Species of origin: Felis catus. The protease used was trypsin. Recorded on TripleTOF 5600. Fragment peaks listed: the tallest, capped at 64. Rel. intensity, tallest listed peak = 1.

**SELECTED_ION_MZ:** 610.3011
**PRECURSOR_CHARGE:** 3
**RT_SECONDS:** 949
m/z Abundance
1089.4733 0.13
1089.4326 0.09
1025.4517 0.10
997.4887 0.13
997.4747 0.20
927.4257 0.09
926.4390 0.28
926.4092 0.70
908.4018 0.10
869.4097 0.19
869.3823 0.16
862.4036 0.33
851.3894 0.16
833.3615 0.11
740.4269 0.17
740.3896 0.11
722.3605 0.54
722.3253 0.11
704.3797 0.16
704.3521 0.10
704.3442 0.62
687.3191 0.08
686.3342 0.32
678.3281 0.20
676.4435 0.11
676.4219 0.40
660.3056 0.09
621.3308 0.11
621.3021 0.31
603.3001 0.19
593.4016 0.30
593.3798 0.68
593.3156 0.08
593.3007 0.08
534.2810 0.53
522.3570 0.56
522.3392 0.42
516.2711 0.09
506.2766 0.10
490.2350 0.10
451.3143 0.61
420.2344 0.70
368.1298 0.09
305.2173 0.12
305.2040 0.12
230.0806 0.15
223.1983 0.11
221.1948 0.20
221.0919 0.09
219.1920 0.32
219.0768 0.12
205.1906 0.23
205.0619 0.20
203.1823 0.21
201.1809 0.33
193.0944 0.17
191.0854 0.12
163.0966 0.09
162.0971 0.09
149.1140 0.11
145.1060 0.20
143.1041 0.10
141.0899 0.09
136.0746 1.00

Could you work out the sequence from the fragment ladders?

At charge 3+, a precursor m/z of 610.3011 gives a neutral mass of 1827.881 Da.

The y series is read from the C-terminus and starts from water plus a proton (19.018):
y1 451.3143: +432.2965 = K(+304.21)
y2 522.3570: +71.0427 = A
y3 593.4016: +71.0446 = A
y4 740.4269: +147.0253 = M(+15.99)
Spacing between the final y ion and MH+: 1088.46 = an unassigned stretch

b ions read from the N-terminal end; the starting point is a proton (1.007):
b1 420.2344: +419.2271 = D with the terminal +304.21
b2 534.2810: +114.0466 = N
b3 621.3021: +87.0211 = S
b4 722.3605: +101.0584 = T
b5 869.4097: +147.0492 = M(+15.99)

Joining the ladders at b 869.4097 and y 740.4269: 220.06 = an unassigned stretch

Partial sequence: [iTRAQ8plex]-DNSTM[Oxidation][gap 220.06]M[Oxidation]AAK[iTRAQ8plex].

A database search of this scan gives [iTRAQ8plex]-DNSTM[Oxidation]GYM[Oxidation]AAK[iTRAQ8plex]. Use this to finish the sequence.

GY weighs 220.085, for the gap of 220.06.
Its calculated mass is 1827.896 Da, and the precursor gives 1827.881.

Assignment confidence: 0.99
Ion assignments: imm. Y = 136.0746; internal-M[Oxidation]G = 205.0619; internal-GY = 221.0919; b1 = 420.2344; y1 = 451.3143; b2-H2O = 516.2711; y2 = 522.3570; b2 = 534.2810; a3 = 593.3156; y3 = 593.4016; b3-H2O = 603.3001; b3 = 621.3021; b4-H2O = 704.3521; b4 = 722.3605; y4 = 740.4269; b5-H2O = 851.3894; b5 = 869.4097; b6-H2O = 908.4018; b6 = 926.4092; b7 = 1089.4733